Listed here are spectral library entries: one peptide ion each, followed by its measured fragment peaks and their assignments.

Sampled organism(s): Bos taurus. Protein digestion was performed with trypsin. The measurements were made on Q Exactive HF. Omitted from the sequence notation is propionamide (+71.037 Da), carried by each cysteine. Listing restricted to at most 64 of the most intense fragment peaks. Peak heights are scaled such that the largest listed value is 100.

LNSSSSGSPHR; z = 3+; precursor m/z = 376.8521
• m=84.045;h=10
• m=84.081;h=30
• m=86.097;h=100 Imm-L/I
• m=87.056;h=6 Imm-N
• m=88.040;h=10
• m=101.071;h=6
• m=102.056;h=8
• m=110.072;h=23 Imm-H
• m=112.087;h=4 Imm-R-NH3
• m=115.087;h=7
• m=129.066;h=9
• m=129.103;h=46
• m=130.087;h=13
• m=141.102;h=4
• m=147.077;h=13 int SS-CO
• m=147.113;h=30
• m=157.061;h=8 int SS-H2O
• m=167.082;h=4
• m=174.088;h=7 int NS-CO
• m=175.072;h=9 int SS
• m=175.119;h=30 y1+
• m=183.113;h=14
• m=189.105;h=4
• m=195.077;h=6
• m=200.139;h=4 a2+
• m=202.084;h=10 int NS
• m=205.119;h=10 y3++
• m=211.107;h=8 b2-NH3+
• m=212.959;h=5
• m=216.135;h=4
• m=226.119;h=5
• m=228.135;h=11 b2+
• m=234.146;h=10
• m=244.094;h=7
• m=248.161;h=4
• m=258.145;h=4
• m=259.075;h=7
• m=262.151;h=6
• m=269.148;h=6
• m=305.689;h=8
• m=312.176;h=6 y2+
• m=320.663;h=4 y6++
• m=327.156;h=4
• m=335.186;h=4
• m=335.675;h=4
• m=341.673;h=6
• m=346.166;h=5
• m=358.216;h=14
• m=359.189;h=7
• m=363.189;h=7
• m=364.178;h=5 y7++
• m=367.178;h=6
• m=367.681;h=6
• m=378.722;h=5
• m=409.231;h=28 y3+
• m=442.770;h=4
• m=476.269;h=6
• m=496.262;h=7 y4+
• m=507.270;h=4
• m=537.283;h=5
• m=553.284;h=19 y5+
• m=640.318;h=20 y6+
• m=727.350;h=17 y7+
• m=814.387;h=9 y8+
Match probability: 0.99

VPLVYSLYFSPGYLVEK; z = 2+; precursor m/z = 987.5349
• m=136.076;h=77 Imm-Y
• m=138.056;h=14
• m=147.113;h=26 y1+
• m=165.102;h=11
• m=168.066;h=11
• m=169.134;h=15 a2+
• m=175.119;h=38
• m=183.149;h=28 int PL-CO
• m=185.092;h=12 int SP
• m=197.128;h=46 b2+
• m=201.124;h=11 int SL
• m=204.086;h=13
• m=211.143;h=49 int PL
• m=213.087;h=11
• m=216.098;h=11
• m=228.135;h=14
• m=258.145;h=13 y2-H2O+
• m=272.172;h=13
• m=276.155;h=12 y2+
• m=283.141;h=11
• m=299.138;h=68
• m=303.566;h=21
• m=309.154;h=12
• m=310.142;h=22
• m=310.212;h=100 b3+
• m=327.129;h=21
• m=327.167;h=45
• m=344.193;h=55
• m=373.256;h=12
• m=375.223;h=18 y3+
• m=381.284;h=25 a4+
• m=384.154;h=13
• m=409.280;h=34 b4+
• m=431.231;h=15 int PGYL
• m=445.281;h=12
• m=457.274;h=13
• m=473.275;h=19 int PLVY
• m=487.197;h=14
• m=488.294;h=11
• m=530.303;h=12
• m=544.348;h=14 a5+
• m=572.342;h=14 b5+
• m=699.362;h=11
• m=728.369;h=12
• m=787.449;h=15
• m=805.448;h=73 y7+
• m=884.434;h=11
• m=892.473;h=38 y8+
• m=902.496;h=17
• m=927.476;h=12
• m=983.503;h=12
• m=1001.556;h=20
• m=1011.451;h=12
• m=1039.545;h=35 y9+
• m=1042.538;h=14
• m=1043.547;h=17
• m=1114.635;h=14
• m=1155.596;h=24
• m=1156.637;h=15
• m=1202.598;h=56 y10+
• m=1302.679;h=19
• m=1315.667;h=25
• m=1402.716;h=36 y12+
• m=1565.787;h=49 y13+
Match probability: 0.99